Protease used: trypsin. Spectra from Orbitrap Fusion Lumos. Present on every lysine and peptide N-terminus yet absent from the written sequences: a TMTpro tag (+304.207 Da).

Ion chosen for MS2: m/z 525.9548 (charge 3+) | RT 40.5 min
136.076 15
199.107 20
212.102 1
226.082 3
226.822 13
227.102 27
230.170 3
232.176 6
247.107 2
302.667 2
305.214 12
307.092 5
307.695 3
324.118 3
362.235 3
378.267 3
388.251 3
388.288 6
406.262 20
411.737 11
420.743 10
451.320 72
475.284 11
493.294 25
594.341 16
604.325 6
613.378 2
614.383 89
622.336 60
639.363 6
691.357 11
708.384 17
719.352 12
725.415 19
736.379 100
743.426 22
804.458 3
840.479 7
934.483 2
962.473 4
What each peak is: 451.320 y(1) +K, 614.383 y(2) +Y, 307.695 y(2)^2+, 743.426 y(3) +E, 840.479 y(4) +P, 420.743 y(4)^2+, 406.262 b(1) +T, 493.294 b(2) +S, 622.336 b(3) +E, 736.379 b(4) +N, 962.473 b(6) +PE, 725.415 y(3)-H2O, 411.737 y(4)-H2O^2+, 475.284 b(2)-H2O, 604.325 b(3)-H2O, 719.352 b(4)-NH3, 378.267 a(1), 594.341 a(3), 708.384 a(4), 934.483 a(6), 199.107 int PE-CO, 212.102 int NP, 227.102 int PE, 136.076 imm. Y, 305.214 tag ion
Candidates, best first: {"TSENPEYK": "99%"}
Chemical formula: C57[13C]14H112N12[15N]4O23; Backbone bonds with an ion: 7 of 7; Stretches of unproven order: none